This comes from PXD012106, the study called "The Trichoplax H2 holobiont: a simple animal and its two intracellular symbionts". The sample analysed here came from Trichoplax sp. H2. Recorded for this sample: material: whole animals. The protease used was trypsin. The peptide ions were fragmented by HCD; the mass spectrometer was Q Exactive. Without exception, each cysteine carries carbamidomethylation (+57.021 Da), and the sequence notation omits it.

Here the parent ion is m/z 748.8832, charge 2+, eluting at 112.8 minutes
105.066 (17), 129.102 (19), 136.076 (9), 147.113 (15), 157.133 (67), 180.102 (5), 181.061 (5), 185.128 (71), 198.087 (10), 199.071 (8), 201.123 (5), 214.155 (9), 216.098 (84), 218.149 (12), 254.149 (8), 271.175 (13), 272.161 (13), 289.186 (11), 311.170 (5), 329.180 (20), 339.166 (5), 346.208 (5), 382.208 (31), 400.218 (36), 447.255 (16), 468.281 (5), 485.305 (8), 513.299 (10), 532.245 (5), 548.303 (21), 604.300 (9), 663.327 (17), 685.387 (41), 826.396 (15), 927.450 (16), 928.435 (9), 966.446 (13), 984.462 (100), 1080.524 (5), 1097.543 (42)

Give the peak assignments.
147.113 [y1]; 218.149 [y2]; 346.208 [y3]; 447.255 [y4]; 548.303 [y5]; 663.327 [y6]; 826.396 [y7]; 984.462 [y9]; 1097.543 [y10]; 185.128 [b2]; 272.161 [b3]; 400.218 [b4]; 513.299 [b5]; 129.102 [y1-H2O]; 201.123 [y2-NH3]; 329.180 [y3-NH3]; 966.446 [y9-H2O]; 1080.524 [y10-NH3]; 604.300 [y11-H2O(2+)]; 254.149 [b3-H2O]; 382.208 [b4-H2O]; 157.133 [a2]; 485.305 [a5]; 198.087 [int. SQ-H2O]; 216.098 [int. SQ]; 136.076 [Y immonium]

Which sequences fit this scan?
ALSQIGTYDTTQAK
Match probability: 99%

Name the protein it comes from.
NAD-dependent epimerase/dehydratase domain-containing protein (TRIADDRAFT_50972, B3S9S3, Trichoplax adhaerens), residues 306 to 319.

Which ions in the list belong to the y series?
y1, y2, y3, y4, y5, y6, y7, y9 and y10.